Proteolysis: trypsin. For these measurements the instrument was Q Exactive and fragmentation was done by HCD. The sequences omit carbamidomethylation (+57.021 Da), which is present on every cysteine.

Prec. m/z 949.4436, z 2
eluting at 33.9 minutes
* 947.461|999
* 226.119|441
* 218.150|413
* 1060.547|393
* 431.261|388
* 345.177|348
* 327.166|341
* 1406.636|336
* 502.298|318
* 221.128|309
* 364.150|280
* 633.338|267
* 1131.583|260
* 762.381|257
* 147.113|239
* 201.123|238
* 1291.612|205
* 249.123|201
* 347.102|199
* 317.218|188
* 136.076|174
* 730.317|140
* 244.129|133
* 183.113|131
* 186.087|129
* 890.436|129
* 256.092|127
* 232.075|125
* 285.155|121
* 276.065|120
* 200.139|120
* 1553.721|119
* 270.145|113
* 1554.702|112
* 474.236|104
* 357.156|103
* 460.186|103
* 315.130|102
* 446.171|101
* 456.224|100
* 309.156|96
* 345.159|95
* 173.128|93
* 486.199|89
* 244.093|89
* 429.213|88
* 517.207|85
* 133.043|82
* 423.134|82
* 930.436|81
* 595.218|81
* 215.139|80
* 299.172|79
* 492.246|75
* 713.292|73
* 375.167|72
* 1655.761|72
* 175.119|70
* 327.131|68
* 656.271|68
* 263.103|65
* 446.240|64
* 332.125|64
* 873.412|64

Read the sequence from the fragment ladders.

The precursor ion at m/z 949.4436 carries charge 2+, so its neutral mass is 1896.873 Da.

Series: y; read from: C-terminus; start: water plus a proton (19.018):
y1 147.113: +128.095 = K
y2 218.150: +71.037 = A
y3 317.218: +99.068 = V
y4 431.261: +114.043 = N
y5 502.298: +71.037 = A
y6 633.338: +131.040 = M
y7 762.381: +129.043 = E
y8 890.436: +128.055 = Q
y9 947.461: +57.025 = G
y10 1060.547: +113.086 = L/I
y11 1131.583: +71.036 = A
y12 1291.612: +160.029 = C(+57.02)
y13 1406.636: +115.024 = D
y14 1553.721: +147.085 = F
Interval from the last y ion to the full peptide (MH+): 344.16 = an open gap

We read the b series from the N-terminus, starting from a proton (1.007):
b 244.129: +243.122 = a gap that fits D + K, or R + S (order open)
b 345.177: +101.048 = T
b 492.246: +147.069 = F

So far the sequence reads (243.122 Da)TFDCALGQEMANVAK, with masses in place of the unread parts. L = Leu or Ile.

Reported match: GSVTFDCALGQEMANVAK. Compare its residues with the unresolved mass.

243.122 = GSV (calculated 243.122)
Whole peptide: calculated 1896.871 Da, measured 1896.873.

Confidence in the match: almost certain
Peak assignments:
y1: 147.113
y2: 218.150
y3: 317.218
y4: 431.261
y5: 502.298
y6: 633.338
y7: 762.381
y8: 890.436
y9: 947.461
y9++: 474.236
y10: 1060.547
y11: 1131.583
y12: 1291.612
y13: 1406.636
y14: 1553.721
b3: 244.129
b4: 345.177
b5: 492.246
y2-H2O: 200.139
y2-NH3: 201.123
y8-NH3: 873.412
y9-NH3: 930.436
b3-H2O: 226.119
b4-H2O: 327.166
internal GQ: 186.087
internal TF-CO: 221.128
internal CA: 232.075
internal TF: 249.123
internal FD: 263.103
internal DC: 276.065
internal ANV: 285.155
internal LGQ: 299.172
internal GQE: 315.130
internal EMA: 332.125
internal CAL: 345.159
internal DCA: 347.102
internal TFD: 364.150
internal FDC: 423.134
internal GQEM: 446.171
internal DCAL: 460.186
Imm-C(cam): 133.043